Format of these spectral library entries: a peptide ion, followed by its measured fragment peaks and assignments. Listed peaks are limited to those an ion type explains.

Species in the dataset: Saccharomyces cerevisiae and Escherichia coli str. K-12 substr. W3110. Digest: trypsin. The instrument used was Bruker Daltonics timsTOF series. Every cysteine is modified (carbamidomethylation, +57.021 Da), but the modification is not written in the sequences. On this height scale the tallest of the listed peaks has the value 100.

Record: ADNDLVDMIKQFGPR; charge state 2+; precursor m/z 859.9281
343.159: 1% [internal NDL], 416.145: 3% [b(4)]
604.322: 2% [y(5)], 628.288: 3% [b(6)]
715.392: 1% [y(6)-NH3], 732.414: 3% [y(6)]
743.313: 1% [b(7)], 845.501: 2% [y(7)]
850.922: 1% [precursor-H2O++], 874.360: 1% [b(8)]
976.526: 1% [y(8)], 1091.565: 6% [y(9)]
1190.630: 3% [y(10)], 1532.782: 8% [y(13)]
1718.847: 100% [precursor]
Match probability: 99%